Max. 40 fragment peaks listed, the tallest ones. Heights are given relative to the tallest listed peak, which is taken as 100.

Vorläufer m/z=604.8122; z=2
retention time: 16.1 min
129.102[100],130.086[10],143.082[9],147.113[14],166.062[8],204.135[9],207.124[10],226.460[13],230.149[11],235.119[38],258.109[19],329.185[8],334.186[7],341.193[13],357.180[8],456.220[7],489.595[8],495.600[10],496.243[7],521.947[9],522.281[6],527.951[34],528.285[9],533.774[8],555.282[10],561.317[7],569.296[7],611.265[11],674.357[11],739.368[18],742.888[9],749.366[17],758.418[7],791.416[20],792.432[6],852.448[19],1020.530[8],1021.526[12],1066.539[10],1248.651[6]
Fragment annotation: 147.113 (y1 +K); 496.243 (y4 +EGY); 611.265 (y5 +D); 739.368 (y6 +K); 852.448 (y7 +L); 1066.539 (y9 +DV); 533.774 (y9++); 569.296 (y10++ +A); 143.082 (b2 +AA); 258.109 (b3 +D); 357.180 (b4 +V); 129.102 (y1-H2O); 130.086 (y1-NH3); 329.185 (a4)
Best candidate: AADVLKDEGYK - secure, 99%
Modifications: none | Molecular formula: C53H85N13O19 | Calculated monoisotopic mass: 1207.6085 Da | Backbone bonds with an ion: 8 of 10 | Measured neutral mass: 1207.610 Da | Order taken from the database: E8-Y10
Likely also present: TKPHVNIGTIGHVDHGK, charge 3, m/z 604.00; its peaks: 204.135 (y2); 230.149 (b2); 341.193 (y3); 456.220 (y4); 749.366 (y7); 1020.530 (y10)

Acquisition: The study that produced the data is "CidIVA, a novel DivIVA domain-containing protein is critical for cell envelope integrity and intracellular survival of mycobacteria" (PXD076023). Sample details: organism: Mycobacterium smegmatis; material: cell lysate immunoprecipitate; treatment: anti-FLAG pull-down; time: 12 h growth. The protease here was trypsin. Spectra were acquired by HCD fragmentation; the instrument was orbitrap.